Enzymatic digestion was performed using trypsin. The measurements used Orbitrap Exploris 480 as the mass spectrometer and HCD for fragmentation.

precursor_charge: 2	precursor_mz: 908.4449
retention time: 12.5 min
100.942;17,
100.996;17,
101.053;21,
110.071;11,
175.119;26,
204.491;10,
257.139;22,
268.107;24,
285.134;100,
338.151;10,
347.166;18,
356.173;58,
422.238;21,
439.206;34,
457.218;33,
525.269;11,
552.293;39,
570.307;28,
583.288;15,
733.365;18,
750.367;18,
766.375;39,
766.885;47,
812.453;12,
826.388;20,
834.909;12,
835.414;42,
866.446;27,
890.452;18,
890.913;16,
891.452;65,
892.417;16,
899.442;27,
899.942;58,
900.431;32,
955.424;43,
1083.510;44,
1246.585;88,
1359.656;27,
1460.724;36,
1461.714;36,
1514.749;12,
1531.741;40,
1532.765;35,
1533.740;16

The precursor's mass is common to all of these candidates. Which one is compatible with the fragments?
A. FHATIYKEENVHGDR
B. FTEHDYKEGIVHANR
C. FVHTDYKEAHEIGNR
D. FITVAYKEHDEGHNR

A - FHATIYKEENVHGDR.

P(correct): 99%
Peak labels: {"b2+": 285.134, "y10+": 1246.585, "b3+": 356.173, "precursor-NH3++": 899.942, "y9+": 1083.510, "y8+": 955.424, "y13+": 1531.741, "y13++": 766.375, "b5-H2O+": 552.293, "y12+": 1460.724, "b4-H2O+": 439.206, "b4+": 457.218, "b5+": 570.307, "y11+": 1359.656, "precursor-H2O++": 899.442, "y1+": 175.119, "a2+": 257.139, "b7-H2O++": 422.238, "y7+": 826.388, "y3+": 347.166, "b6+": 733.365, "y5+": 583.288, "y13-NH3+": 1514.749, "y14++": 834.909, "immonium H": 110.071}